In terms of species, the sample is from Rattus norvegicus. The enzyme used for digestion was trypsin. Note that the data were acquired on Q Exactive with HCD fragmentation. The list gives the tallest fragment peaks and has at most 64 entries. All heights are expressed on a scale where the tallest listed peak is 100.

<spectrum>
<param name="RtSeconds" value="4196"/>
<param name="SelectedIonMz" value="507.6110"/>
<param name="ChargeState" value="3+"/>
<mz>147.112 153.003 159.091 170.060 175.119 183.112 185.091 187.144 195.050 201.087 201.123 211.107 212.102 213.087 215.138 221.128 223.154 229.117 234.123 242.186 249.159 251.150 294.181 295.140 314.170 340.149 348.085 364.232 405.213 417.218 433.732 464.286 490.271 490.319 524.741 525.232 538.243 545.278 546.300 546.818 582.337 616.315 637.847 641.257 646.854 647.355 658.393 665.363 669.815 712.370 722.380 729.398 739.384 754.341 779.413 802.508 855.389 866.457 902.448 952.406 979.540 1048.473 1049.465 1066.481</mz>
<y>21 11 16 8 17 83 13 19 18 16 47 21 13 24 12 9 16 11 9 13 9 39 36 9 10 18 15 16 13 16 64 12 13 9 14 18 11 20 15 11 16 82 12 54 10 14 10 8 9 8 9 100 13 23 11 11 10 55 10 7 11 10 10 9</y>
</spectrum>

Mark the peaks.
{"y1+": 175.119, "y3+": 417.218, "y4+": 545.278, "y5+": 616.315, "y6+": 729.398, "y7+": 866.457, "y7++": 433.732, "y8+": 979.540, "y8++": 490.271, "y9++": 546.818, "y10++": 582.337, "y11++": 646.854, "b2+": 229.117, "y6-NH3+": 712.370, "y11-H2O++": 637.847, "b2-H2O+": 211.107, "b3-H2O+": 340.149, "a2+": 201.123, "int EA": 201.087, "int LH-CO": 223.154, "int LH": 251.150, "int EAL": 314.170, "int LLH": 364.232, "y11++ isotope": 647.355}

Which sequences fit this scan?
EVEALLHLAQQNR
Probability correct: 99%

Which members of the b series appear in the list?
b2.

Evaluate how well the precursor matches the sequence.
Calculation gives m/z 507.6108, hence an error of +0.3 ppm.

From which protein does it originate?
Kinesin-like protein KIFC1 (Kifc1, Q5XI63), residues 532 to 544 (shared; other genes: 1).

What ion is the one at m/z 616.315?
The peak at m/z 616.315 belongs to y5+, i.e. the last 5 residues (AQQNR), charge 1+.